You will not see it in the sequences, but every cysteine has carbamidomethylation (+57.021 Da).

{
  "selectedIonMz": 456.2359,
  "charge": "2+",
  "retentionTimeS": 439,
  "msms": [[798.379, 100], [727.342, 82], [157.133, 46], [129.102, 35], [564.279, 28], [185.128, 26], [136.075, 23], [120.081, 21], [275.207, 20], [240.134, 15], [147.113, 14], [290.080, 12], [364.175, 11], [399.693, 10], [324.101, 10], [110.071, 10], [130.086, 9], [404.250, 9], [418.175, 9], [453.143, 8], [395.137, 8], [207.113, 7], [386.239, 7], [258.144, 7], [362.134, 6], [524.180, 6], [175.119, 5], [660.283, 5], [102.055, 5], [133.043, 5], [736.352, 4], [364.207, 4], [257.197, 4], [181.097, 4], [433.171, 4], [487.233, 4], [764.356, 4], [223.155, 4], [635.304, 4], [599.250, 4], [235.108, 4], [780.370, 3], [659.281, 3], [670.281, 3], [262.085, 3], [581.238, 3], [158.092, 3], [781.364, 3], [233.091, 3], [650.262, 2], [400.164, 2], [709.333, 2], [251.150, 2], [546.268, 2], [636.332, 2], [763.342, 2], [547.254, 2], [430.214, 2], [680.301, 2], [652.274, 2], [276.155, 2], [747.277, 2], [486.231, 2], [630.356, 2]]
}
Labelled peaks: {"y6": 798.379, "y5": 727.342, "a2": 157.133, "y1-H2O": 129.102, "y4": 564.279, "b2": 185.128, "Y immonium": 136.075, "y2": 275.207, "int EK-H2O": 240.134, "y1": 147.113, "int CE": 290.080, "y5++": 364.175, "y6++": 399.693, "int YC": 324.101, "y1-NH3": 130.086, "y3": 404.250, "int CEK": 418.175, "int YCE": 453.143, "int AYC": 395.137, "int AY-CO": 207.113, "y3-H2O": 386.239, "int EK": 258.144, "int AYCE": 524.180, "E immonium": 102.055, "C(cam) immonium": 133.043, "y2-H2O": 257.197, "int AY": 235.108, "y6-H2O": 780.370, "int CE-CO": 262.085, "int YCEK": 581.238, "int CEK-H2O": 400.164, "y5-H2O": 709.333, "y4-H2O": 546.268, "y4-NH3": 547.254}
Top hit: IAYCEKK
Posterior probability: 99%
Alternative assignments: none
Modified residues: only the fixed ones; Formula: C40H66N10O12S; Mass error: -1.1 ppm; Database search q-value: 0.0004; Precursor neutral mass: 910.457 Da; Residues the ladder does not order: none

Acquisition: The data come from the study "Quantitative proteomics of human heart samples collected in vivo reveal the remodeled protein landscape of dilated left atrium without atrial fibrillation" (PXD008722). Sample organism: Homo sapiens. Recorded for this sample: material: right atrium biopsy; clinical group: mitral valve regurgitation; fraction: 4. The peptides come from proteins digested with trypsin. Instrument: Q Exactive; fragmentation: HCD.